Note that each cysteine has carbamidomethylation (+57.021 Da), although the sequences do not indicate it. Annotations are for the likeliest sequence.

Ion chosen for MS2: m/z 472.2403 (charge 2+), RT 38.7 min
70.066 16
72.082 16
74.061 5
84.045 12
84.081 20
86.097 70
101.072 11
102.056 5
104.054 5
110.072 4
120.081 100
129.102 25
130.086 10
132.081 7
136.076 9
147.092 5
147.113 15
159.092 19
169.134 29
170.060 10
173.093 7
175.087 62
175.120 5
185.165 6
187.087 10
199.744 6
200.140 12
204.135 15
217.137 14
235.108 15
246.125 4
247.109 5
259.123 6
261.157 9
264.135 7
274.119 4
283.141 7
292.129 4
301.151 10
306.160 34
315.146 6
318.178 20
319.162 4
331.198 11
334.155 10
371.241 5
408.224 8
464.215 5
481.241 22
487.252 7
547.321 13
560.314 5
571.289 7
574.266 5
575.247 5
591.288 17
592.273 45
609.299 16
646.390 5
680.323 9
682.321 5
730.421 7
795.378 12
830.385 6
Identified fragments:
y1+ +K	147.113
y2+ +N	261.157
y3+ +F	408.224
y4+ +Y	571.289
y6+ +MQ	830.385
y1-H2O+	129.102
y1-NH3+	130.086
y5-NH3+	682.321
a2+	217.137
Q-NH3 immonium	84.045
K-NH3 immonium	84.081
L/I immonium	86.097
Q immonium	101.072
M immonium	104.054
F immonium	120.081
Y immonium	136.076
Putative peptide: LMQYFNK [very strong]
Modifications: none; Chemical formula: C44H66N10O11S; Theoretical neutral mass: 942.4633 Da; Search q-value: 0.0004; Order taken from the database: M2-Q3
Looks chimeric with: FWQYNGK (2+), giving y2+ 204.135, y3+ 318.178, b2+ 334.155, y4+ 481.241, y5+ 609.299, y6+ 795.378

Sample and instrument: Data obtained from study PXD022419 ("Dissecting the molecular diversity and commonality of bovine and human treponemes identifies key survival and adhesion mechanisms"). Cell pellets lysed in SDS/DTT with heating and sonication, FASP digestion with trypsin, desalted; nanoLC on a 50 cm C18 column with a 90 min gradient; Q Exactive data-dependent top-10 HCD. Sample conditions: organism: Treponema phagedenis; material: cell pellet. The proteins were cleaved with trypsin. Which instrument? Q Exactive.